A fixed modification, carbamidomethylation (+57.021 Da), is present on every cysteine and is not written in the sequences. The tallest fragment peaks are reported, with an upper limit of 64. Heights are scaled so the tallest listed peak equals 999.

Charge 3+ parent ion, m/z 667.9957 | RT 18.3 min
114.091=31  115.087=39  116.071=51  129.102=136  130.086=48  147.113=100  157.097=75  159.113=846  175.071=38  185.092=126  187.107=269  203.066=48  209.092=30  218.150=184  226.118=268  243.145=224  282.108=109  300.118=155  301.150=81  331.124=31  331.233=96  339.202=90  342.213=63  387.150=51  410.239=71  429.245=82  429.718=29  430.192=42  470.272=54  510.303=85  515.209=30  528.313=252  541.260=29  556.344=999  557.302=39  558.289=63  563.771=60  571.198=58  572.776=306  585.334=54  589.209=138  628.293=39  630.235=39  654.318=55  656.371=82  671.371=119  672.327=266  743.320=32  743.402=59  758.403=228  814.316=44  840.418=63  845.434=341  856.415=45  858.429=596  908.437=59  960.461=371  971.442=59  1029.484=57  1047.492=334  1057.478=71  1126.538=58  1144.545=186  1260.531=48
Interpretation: SVNKVGASDPSDSSDPQIAK
Reliability: near certain, 99%
Other possibilities: none found
Elemental formula: C82H136N24O34
Cleavages seen: 17 of 19
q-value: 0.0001
From protein: Titin (TTN, Q8WZ42)
Location: 27086-27105
Organism: Homo sapiens
Measured neutral mass: 2000.965 Da
Order not shown by the fragments: S1-V2, P16-Q17
Peak identities: 147.113: y1, 218.150: y2, 331.233: y3, 556.344: y5, 671.371: y6, 758.403: y7, 845.434: y8, 960.461: y9, 1047.492: y10, 1144.545: y11, 572.776: y11^2, 908.437: y18^2, 187.107: b2, 301.150: b3, 429.245: b4, 528.313: b5, 585.334: b6, 656.371: b7, 743.402: b8, 858.429: b9, 429.718: b9^2, 129.102: y1-18, 130.086: y1-17, 1029.484: y10-18, 1126.538: y11-18, 563.771: y11-18^2, 510.303: b5-18, 840.418: b9-18, 159.113: a2, 157.097: internal-VG, 175.071: internal-SS, 185.092: internal-PS, 203.066: internal-SD, 226.118: internal-PQ, 243.145: internal-NK, 282.108: internal-SDP-18, 300.118: internal-SDP, 331.124: internal-GASD, 339.202: internal-PQI, 342.213: internal-VNK, 387.150: internal-SDPS, 410.239: internal-PQIA, 589.209: internal-PSDSSD

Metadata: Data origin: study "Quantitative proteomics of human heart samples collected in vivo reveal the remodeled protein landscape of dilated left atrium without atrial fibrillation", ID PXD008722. Sample: Homo sapiens. Sample details: material: right atrium biopsy; clinical group: mitral valve regurgitation; fraction: 12. Proteolysis: trypsin. Data were collected with HCD fragmentation on Q Exactive.